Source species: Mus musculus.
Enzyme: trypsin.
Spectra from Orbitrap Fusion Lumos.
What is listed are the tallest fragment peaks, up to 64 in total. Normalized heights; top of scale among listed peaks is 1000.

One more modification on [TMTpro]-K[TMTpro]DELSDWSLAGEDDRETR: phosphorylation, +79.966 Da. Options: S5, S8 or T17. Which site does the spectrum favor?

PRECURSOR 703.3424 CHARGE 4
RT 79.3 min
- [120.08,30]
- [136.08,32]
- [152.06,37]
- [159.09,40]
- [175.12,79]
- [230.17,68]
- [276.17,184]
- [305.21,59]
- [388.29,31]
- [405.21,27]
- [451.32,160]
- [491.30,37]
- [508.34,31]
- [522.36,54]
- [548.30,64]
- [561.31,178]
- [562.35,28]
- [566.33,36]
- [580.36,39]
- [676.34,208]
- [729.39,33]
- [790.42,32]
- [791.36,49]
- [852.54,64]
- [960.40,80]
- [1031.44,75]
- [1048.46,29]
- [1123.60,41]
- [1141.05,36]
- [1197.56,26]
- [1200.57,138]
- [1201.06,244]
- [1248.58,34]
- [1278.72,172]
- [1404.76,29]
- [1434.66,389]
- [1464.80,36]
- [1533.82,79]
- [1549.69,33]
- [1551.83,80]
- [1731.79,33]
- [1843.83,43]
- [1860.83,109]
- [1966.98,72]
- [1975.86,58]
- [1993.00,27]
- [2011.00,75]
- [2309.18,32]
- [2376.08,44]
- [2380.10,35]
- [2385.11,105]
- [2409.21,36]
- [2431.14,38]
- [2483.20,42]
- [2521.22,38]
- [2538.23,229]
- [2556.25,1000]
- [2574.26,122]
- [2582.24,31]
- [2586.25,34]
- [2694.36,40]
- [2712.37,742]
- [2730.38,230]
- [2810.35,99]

Localized to S5: [TMTpro]-K[TMTpro]DELS[Phospho]DWSLAGEDDRETR. Evidence: y11 at 1248.58, y12 at 1434.66 and y13 at 1549.69. Fits S5. Does not fit S8. Judged by y2 at 276.17, y5 at 676.34 and y12 at 1434.66, the fit is to S5 and not to T17.

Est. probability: 0.99
Peak annotations: 175.12 is y1; 276.17 is y2; 405.21 is y3; 561.31 is y4; 676.34 is y5; 791.36 is y6; 1048.46 is y9; 1248.58 is y11; 1434.66 is y12; 1549.69 is y13; 852.54 is b2; 491.30 is b3++; 960.40 is y8-NH3; 1031.44 is y9-NH3; 1731.79 is y15-H3PO4; 1860.83 is y16-H3PO4; 1975.86 is y17-H3PO4; 1278.72 is b6-H3PO4; 1464.80 is b7-H3PO4; 1551.83 is b8-H3PO4; 2810.35 is precursor; 159.09 is W immonium; 305.21 is tag ion